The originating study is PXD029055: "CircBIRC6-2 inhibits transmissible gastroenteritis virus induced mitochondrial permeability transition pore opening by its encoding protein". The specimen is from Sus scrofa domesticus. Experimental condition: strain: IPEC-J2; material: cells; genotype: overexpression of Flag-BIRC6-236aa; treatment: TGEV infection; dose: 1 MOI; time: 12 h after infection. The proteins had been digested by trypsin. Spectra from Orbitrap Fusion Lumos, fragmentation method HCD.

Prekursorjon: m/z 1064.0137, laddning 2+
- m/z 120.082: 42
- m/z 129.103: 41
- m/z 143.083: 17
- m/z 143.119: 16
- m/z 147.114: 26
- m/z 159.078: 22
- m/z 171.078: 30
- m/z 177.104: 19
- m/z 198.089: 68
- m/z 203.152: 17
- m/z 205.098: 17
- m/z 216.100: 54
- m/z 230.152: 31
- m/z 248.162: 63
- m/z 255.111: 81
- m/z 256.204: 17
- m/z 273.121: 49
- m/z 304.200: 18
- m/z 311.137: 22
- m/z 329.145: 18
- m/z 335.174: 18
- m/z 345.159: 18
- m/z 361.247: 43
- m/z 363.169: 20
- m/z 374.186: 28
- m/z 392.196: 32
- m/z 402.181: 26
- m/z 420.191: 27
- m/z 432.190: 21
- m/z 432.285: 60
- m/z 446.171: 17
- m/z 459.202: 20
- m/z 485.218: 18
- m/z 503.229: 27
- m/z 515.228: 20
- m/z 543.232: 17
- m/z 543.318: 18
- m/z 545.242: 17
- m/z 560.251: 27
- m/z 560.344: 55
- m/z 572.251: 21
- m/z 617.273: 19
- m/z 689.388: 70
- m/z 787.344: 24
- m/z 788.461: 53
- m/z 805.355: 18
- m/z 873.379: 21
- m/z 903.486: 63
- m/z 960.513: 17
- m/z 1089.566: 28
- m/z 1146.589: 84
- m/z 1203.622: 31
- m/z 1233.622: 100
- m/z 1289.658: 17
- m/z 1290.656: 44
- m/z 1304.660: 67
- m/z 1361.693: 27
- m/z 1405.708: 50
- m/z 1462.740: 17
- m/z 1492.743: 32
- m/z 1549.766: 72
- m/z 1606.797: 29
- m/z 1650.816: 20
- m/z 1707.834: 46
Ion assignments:
ion	m/z
y1	147.114
y2	248.162
y3	361.247
y4	432.285
y5	560.344
y6	689.388
y7	788.461
y8	903.486
y9	1089.566
y10	1146.589
y11	1233.622
y12	1304.660
y13	1405.708
y14	1492.743
y15	1549.766
y16	1650.816
y17	1707.834
b2	216.100
b3	273.121
b4	420.191
y1-H2O	129.103
y2-H2O	230.152
y5-NH3	543.318
b2-H2O	198.089
b3-H2O	255.111
b4-H2O	402.181
b5-H2O	459.202
b6-H2O	560.251
b7-H2O	617.273
b9-H2O	805.355
a4	392.196
int. TG	159.078
int. GF-CO	177.104
int. GF	205.098
int. TGFG	363.169
int. SGWD	446.171
immonium F	120.082
Call: [Carbamidomethyl]-GTGFGTGSTASGWDVEQALTK 0.35 or other 0.65
Measured neutral mass: 2126.013 Da